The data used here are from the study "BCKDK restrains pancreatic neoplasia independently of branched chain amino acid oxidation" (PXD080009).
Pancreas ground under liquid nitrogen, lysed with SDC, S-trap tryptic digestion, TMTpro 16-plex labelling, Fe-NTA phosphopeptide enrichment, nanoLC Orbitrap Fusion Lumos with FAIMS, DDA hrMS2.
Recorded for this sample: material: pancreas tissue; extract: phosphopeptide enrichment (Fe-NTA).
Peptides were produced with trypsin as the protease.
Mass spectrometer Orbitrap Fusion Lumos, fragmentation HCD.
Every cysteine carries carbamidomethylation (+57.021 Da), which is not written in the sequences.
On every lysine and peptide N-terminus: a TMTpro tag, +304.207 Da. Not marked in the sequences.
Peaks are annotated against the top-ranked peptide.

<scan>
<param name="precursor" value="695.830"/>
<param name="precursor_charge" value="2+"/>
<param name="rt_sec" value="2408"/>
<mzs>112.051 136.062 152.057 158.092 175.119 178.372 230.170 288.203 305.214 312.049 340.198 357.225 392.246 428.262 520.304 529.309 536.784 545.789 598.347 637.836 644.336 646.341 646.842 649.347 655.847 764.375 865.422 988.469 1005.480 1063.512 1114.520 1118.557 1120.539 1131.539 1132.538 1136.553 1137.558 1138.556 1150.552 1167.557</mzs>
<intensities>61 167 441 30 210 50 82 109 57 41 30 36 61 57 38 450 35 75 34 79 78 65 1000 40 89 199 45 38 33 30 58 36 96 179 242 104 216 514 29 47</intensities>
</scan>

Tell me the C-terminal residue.
R = arginine.

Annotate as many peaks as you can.
175.119 = y1 +R; 288.203 = y2 +L; 392.246 = b1 +S; 520.304 = b2 +Q; 649.347 = b3 +E; 764.375 = b4 +D; 865.422 = b5 +T; 158.092 = y1-NH3; 357.225 = y3-H3PO4; 428.262 = y4-H3PO4; 529.309 = y5-H3PO4; 644.336 = y6-H3PO4; 1005.480 = b7-H3PO4; 1118.557 = b8-H3PO4; 646.842 = p-H3PO4²⁺; 305.214 = intact tag

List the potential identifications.
SQEDTAS(+79.97)LR (99%)

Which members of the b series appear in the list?
b1, b2, b3, b4 and b5.

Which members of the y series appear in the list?
y1 and y2.

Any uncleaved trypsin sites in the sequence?
Zero.

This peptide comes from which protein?
Desmoglein-2 (Dsg2, O55111), residues 804 to 812; it is shared, with other genes numbering 1.